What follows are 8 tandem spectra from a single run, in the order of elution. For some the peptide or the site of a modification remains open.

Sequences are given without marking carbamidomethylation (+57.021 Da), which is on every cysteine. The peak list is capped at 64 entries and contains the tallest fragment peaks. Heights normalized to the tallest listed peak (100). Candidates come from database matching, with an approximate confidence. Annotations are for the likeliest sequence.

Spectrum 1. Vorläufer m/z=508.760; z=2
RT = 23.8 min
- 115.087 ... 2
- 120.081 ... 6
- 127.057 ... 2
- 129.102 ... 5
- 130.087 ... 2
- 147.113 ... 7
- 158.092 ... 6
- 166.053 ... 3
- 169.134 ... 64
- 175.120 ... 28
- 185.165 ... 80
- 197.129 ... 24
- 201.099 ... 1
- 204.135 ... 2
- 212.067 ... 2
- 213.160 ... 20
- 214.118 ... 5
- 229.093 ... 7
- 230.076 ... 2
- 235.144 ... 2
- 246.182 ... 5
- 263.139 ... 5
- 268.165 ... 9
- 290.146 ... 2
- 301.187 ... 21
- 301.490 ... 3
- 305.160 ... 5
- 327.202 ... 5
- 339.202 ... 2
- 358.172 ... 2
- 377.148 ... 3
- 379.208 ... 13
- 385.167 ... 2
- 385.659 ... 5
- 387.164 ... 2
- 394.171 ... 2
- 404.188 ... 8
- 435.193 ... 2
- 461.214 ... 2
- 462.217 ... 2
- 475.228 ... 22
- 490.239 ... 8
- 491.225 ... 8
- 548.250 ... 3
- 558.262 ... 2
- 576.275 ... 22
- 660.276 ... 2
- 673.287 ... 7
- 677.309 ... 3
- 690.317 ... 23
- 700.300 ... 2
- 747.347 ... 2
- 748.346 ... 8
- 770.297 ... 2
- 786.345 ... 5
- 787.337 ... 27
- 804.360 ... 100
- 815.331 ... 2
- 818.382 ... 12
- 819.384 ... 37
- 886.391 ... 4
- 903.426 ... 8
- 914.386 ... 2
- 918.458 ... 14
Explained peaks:
* 804.360 = y6
* 185.165 = a2
* 175.120 = y1
* 787.337 = y6-NH3
* 690.317 = y5
* 213.160 = b2
* 903.426 = y7
* 673.287 = y5-NH3
* 158.092 = y1-NH3
* 327.202 = b3
* 786.345 = y6-H2O
* 214.118 = internal VN
* 394.171 = y6-NH3^2
* 558.262 = y4-NH3
* 230.076 = internal ND
* 290.146 = y2
Best hit: IVNDERDR 70%

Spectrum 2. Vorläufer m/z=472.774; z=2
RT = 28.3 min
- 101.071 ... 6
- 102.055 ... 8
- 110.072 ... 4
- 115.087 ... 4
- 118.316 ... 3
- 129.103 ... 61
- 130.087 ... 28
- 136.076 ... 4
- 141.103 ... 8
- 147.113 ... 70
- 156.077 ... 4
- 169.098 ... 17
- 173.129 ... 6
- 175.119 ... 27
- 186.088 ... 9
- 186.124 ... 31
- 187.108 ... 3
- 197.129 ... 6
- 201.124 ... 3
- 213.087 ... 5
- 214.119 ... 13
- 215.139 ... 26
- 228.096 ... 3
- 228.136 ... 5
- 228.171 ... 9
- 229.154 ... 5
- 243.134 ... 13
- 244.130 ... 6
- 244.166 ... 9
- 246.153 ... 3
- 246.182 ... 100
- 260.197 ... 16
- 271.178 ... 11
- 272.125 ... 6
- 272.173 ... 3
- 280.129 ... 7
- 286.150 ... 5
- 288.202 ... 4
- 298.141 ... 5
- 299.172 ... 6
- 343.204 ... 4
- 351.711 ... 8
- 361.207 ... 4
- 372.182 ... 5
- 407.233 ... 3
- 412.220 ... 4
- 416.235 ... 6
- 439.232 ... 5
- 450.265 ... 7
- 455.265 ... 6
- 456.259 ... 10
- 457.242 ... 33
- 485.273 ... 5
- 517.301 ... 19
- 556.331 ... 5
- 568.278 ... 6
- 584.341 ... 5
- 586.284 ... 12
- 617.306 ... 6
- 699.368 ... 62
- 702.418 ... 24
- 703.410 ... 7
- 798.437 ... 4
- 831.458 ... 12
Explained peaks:
* 246.182 = y2
* 147.113 = y1
* 699.368 = b7
* 129.103 = y1-H2O
* 130.087 = y1-NH3
* 228.171 = y2-H2O
* 102.055 = immonium E
* 584.341 = b6
* 485.273 = b5
* 298.141 = b3-NH3
* 228.136 = internal GAV
* 229.154 = y2-NH3
* 361.207 = y3
* 798.437 = b8
Best hit: KEGAVVDVK 55%

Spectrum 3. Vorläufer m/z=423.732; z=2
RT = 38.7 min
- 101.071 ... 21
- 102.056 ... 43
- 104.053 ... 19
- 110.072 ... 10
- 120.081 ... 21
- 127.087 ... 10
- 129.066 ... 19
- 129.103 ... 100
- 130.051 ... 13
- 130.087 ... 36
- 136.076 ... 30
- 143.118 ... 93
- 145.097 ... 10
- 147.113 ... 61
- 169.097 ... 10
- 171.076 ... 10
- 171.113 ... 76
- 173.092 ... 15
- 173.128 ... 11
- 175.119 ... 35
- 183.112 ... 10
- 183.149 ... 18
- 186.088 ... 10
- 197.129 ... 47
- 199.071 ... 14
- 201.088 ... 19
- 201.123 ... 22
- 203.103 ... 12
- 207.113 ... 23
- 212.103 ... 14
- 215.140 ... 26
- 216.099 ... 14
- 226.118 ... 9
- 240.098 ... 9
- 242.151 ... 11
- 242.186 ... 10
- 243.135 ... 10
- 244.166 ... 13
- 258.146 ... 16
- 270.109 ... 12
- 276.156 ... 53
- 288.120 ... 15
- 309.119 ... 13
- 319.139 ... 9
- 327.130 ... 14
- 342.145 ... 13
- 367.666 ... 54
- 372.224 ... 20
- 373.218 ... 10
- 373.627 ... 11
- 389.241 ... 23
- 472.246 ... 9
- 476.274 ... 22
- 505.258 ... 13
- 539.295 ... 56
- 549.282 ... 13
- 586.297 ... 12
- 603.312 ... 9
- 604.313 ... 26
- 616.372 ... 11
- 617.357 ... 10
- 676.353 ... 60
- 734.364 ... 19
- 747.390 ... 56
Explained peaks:
* 143.118 = a2
* 171.113 = b2
* 676.353 = y6
* 747.390 = y7
* 276.156 = y2
* 102.056 = immonium E
* 389.241 = y3
* 476.274 = y4
* 258.146 = y2-H2O
* 288.120 = internal AES
* 130.051 = y1-H2O
* 270.109 = internal AES-H2O
* 242.151 = b3
Best hit: VAAESLKE 90%
Mods: none
Elemental formula: C36H63N9O14
Intensity explained: 32%
From protein: Anoctamin (ANO10, A0A1D5P0N6)
Species: Gallus gallus

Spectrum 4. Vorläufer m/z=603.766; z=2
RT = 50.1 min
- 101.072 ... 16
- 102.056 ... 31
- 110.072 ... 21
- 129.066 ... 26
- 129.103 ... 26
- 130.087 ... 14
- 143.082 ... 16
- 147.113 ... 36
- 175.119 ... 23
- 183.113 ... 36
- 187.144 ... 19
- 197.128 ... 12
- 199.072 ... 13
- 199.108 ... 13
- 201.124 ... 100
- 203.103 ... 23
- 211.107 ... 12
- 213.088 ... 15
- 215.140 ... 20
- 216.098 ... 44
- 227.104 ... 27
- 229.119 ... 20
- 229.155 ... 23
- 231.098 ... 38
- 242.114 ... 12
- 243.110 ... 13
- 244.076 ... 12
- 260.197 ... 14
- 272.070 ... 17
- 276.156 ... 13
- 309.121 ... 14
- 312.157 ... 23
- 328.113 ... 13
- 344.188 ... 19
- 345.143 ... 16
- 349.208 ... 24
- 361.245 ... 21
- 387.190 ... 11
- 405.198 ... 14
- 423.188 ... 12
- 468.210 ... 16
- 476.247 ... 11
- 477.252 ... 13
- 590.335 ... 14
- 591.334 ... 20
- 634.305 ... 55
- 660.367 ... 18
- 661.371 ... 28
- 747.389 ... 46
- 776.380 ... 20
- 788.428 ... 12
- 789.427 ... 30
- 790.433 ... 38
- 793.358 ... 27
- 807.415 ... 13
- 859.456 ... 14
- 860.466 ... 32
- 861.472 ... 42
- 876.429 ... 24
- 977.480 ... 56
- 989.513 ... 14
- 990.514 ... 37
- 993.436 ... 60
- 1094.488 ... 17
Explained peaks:
* 147.113 = y1
* 102.056 = immonium E
* 129.103 = y1-H2O
* 349.208 = y3
* 591.334 = y5
* 272.070 = b2
* 101.072 = immonium Q
* 130.087 = y1-NH3
* 807.415 = y7
* 244.076 = a2
Best hit: [Gln->pyro-Glu]-QCQDTEITTK 50%
Likely co-fragmented peptide: TNEAQAIETAR, 2+, precursor 602.30. Ions: y1 175.119, b2 216.098, b3 345.143, y4 476.247, y6 660.367, y7 788.428

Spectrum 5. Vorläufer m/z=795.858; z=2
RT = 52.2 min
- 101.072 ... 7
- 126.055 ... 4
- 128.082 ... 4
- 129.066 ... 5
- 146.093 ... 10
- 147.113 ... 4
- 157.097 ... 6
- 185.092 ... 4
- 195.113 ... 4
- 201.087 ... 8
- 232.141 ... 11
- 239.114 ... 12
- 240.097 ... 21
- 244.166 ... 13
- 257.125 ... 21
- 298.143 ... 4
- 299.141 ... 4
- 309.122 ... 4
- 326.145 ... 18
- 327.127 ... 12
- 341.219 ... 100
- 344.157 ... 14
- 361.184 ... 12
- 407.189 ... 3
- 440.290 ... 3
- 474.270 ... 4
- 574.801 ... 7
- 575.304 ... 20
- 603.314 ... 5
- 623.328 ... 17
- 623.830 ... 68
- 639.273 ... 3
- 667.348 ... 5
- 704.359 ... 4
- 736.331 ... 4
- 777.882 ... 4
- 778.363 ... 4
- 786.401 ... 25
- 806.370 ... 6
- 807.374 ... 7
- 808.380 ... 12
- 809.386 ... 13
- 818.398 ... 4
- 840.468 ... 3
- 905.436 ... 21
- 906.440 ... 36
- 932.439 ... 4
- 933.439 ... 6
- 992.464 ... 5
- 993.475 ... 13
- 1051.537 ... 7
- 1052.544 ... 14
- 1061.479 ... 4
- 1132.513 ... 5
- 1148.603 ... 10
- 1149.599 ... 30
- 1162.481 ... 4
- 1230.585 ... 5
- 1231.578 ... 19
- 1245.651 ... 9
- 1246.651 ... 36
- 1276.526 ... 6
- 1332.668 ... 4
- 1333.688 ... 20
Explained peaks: no ion series assigned
Best hit: no peptide assigned

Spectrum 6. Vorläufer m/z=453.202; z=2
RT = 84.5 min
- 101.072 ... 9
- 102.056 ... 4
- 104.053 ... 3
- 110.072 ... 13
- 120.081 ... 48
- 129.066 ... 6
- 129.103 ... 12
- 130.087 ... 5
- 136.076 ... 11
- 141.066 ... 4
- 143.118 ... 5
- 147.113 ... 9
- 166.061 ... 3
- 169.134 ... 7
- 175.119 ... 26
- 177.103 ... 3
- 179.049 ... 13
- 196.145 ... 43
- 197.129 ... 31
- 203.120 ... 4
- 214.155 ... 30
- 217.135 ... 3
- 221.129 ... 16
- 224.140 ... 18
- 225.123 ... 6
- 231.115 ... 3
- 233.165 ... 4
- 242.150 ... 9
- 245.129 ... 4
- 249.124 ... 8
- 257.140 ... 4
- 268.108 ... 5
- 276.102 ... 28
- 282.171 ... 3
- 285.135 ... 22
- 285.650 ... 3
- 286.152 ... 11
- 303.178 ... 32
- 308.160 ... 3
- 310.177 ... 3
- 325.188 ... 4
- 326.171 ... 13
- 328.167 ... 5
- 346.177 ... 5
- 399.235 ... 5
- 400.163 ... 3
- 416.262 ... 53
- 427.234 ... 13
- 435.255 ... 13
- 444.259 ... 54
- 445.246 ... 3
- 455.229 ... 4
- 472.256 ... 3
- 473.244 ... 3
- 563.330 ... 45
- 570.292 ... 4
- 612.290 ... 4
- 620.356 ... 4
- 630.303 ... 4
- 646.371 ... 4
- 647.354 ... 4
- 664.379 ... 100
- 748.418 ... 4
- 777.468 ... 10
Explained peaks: no ion series assigned
Best hit: unknown

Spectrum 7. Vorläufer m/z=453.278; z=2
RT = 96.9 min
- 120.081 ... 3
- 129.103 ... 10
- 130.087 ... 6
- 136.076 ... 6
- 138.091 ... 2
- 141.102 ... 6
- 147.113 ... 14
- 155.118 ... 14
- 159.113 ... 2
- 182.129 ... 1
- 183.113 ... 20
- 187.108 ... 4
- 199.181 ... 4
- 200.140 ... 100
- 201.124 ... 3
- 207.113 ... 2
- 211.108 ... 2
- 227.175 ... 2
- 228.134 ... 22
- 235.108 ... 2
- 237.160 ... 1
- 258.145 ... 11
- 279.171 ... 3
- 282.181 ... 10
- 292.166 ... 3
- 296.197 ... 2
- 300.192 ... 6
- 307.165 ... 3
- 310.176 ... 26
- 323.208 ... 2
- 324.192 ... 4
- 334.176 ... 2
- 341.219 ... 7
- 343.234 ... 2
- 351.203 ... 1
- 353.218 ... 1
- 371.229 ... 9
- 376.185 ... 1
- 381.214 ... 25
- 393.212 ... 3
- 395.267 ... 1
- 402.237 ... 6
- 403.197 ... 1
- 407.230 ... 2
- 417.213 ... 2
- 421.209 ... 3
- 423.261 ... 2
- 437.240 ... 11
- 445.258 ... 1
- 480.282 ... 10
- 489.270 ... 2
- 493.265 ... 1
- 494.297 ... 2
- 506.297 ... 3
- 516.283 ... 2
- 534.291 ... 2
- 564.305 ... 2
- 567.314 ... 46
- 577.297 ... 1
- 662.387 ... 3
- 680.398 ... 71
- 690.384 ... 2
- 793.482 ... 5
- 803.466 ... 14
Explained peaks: no ion series assigned
Best hit: no reliable match

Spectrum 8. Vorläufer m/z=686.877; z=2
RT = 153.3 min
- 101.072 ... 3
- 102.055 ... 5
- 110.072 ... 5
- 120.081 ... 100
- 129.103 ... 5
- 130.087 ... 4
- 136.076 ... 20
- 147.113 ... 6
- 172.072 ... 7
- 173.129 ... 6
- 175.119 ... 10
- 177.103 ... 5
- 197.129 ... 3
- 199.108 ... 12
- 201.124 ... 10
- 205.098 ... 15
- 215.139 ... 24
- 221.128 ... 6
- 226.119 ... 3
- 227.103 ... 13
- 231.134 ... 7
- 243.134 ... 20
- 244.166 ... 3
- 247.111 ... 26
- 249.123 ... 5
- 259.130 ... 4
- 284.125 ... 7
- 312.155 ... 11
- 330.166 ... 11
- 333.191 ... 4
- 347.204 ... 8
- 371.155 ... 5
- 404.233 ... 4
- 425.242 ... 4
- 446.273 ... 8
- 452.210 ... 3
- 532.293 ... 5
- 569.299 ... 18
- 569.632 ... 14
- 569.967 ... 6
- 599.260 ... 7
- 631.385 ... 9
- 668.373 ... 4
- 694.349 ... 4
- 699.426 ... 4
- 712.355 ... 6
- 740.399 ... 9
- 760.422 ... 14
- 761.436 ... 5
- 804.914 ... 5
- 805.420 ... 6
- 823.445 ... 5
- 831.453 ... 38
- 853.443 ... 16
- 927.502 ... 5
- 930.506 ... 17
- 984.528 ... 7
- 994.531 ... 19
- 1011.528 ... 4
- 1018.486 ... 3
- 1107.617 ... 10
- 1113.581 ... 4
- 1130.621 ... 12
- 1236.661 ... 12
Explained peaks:
* 215.139 = a2
* 243.134 = b2
* 930.506 = y8
* 1130.621 = y10
* 330.166 = b3
* 312.155 = b3-H2O
* 147.113 = y1
* 129.103 = y1-H2O
* 102.055 = immonium E
* 532.293 = y4
* 425.242 = b4-H2O
* 404.233 = y3
* 130.087 = y1-NH3
* 333.191 = y2
* 101.072 = immonium Q
Best hit: LESLVAEVQAWK 98%
Mods: none
Elemental formula: C63H101N15O19
Intensity explained: 21%
From protein: Lysine-specific demethylase 5B (KDM5B, Q5F3R2)
Species: Gallus gallus

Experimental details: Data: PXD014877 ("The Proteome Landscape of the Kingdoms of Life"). Proteins were digested with trypsin. The fragmentation method was HCD, and the measurements were made on Q Exactive.